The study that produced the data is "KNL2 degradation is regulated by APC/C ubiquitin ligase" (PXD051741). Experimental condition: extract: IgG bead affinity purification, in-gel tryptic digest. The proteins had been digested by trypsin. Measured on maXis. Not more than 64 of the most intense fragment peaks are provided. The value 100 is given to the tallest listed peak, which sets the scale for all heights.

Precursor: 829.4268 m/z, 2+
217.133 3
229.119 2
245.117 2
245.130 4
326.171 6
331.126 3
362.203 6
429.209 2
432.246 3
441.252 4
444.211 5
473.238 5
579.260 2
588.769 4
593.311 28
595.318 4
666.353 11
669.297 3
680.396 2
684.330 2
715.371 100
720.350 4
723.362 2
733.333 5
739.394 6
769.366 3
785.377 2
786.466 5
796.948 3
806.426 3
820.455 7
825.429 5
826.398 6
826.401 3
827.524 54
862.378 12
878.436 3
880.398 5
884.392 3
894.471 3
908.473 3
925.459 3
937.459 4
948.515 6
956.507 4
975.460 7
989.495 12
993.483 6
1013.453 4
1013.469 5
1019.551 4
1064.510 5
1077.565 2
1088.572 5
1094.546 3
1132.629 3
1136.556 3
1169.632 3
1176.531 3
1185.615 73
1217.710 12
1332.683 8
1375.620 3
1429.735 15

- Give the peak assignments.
  362.203: y3 +SQK, 739.394: y6 +YTL, 989.495: y8 +SY, 1088.572: y9 +V, 1185.615: y10 +P, 593.311: y10 2+, 1332.683: y11 +F, 1429.735: y12 +P, 715.371: y12 2+, 229.119: b2 +DI, 326.171: b3 +P, 473.238: b4 +F, 1064.510: b9-H2O, 217.133: int PF-CO, 245.130: int PF, 441.252: int PFPV

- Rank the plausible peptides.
    DIPFPVSYYTLSQK [0.99]

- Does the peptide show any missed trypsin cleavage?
  None were missed.